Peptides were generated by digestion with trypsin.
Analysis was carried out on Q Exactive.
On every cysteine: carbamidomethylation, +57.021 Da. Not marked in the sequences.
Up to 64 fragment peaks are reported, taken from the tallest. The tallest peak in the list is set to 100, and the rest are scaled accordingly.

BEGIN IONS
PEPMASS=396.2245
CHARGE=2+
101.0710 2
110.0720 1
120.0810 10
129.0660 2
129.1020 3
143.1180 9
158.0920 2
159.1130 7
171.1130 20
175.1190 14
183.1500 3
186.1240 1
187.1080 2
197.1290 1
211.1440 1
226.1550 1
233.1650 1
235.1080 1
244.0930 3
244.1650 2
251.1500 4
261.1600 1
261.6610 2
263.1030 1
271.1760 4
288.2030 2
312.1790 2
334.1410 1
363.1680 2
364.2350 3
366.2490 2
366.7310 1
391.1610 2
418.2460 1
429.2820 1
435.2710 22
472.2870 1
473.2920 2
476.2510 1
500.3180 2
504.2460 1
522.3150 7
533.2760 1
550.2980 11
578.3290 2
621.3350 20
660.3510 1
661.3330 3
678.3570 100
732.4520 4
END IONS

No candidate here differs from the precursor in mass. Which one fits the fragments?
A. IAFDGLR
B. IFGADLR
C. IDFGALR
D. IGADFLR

It is D, IGADFLR. Matching the b and y ions to the spectrum gives 4 for A, 5 for B, 4 for C and 8 for D.

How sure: 0.99
What each peak is: 175.1190 is y1, 288.2030 is y2, 435.2710 is y3, 550.2980 is y4, 621.3350 is y5, 678.3570 is y6, 171.1130 is b2, 504.2460 is b5, 158.0920 is y1-NH3, 271.1760 is y2-NH3, 418.2460 is y3-NH3, 533.2760 is y4-NH3, 660.3510 is y6-H2O, 661.3330 is y6-NH3, 143.1180 is a2, 476.2510 is a5, 101.0710 is GA-CO internal, 129.0660 is GA internal, 233.1650 is FL-CO internal, 235.1080 is DF-CO internal, 244.0930 is GAD internal, 261.1600 is FL internal, 263.1030 is DF internal, 334.1410 is ADF internal, 391.1610 is GADF internal, 120.0810 is imm F